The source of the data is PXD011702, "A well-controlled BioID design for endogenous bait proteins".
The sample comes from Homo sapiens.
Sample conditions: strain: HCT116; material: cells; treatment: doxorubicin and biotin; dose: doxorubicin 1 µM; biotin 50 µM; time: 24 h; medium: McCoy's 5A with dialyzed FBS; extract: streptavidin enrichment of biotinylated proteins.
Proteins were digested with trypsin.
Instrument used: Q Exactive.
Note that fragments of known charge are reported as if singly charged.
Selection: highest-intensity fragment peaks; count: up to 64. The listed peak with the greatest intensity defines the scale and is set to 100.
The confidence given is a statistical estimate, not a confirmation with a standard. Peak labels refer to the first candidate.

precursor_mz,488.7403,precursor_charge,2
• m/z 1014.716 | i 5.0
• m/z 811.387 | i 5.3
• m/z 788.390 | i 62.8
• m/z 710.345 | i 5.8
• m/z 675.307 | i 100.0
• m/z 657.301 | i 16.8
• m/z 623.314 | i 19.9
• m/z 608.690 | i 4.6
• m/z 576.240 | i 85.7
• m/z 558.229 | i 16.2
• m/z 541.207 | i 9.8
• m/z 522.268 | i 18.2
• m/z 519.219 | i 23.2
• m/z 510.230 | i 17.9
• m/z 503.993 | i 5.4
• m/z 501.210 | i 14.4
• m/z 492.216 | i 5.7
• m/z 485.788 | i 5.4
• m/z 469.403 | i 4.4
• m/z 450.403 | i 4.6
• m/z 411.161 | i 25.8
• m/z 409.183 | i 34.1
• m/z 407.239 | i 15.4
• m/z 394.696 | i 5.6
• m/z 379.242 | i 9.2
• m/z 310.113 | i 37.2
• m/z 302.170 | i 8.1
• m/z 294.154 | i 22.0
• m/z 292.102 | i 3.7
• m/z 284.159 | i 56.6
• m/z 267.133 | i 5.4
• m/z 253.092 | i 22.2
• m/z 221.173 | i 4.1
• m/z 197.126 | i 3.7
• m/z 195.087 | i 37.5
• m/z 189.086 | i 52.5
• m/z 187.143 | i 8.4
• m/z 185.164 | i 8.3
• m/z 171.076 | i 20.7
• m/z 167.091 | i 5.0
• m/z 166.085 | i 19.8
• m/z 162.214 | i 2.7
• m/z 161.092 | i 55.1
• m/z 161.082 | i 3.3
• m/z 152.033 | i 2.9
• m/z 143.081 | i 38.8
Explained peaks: 166.085 = y1, 267.133 = y2, 519.219 = y4, 576.240 = y5, 675.307 = y6, 788.390 = y7, 394.696 = y7²⁺, 189.086 = b2, 302.170 = b3, 710.345 = b7, 811.387 = b8, 501.210 = y4-H2O, 558.229 = y5-H2O, 657.301 = y6-H2O, 171.076 = b2-H2O, 284.159 = b3-H2O, 161.092 = a2, 167.091 = int(GH-CO), 195.087 = int(GH), 253.092 = int(HD), 294.154 = int(VGH), 310.113 = int(GHD), 407.239 = int(LVGH), 409.183 = int(VGHD), 411.161 = int(GHDT)
ID: STLVGHDTF
Match confidence: confident
Modifications: none; Calculated monoisotopic mass: 975.4662 Da; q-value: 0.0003; Protein match: Streptavidin (P22629); Position in protein: 146-154; Observed mass: 975.466 Da; Cleavage: one end was not made by the enzyme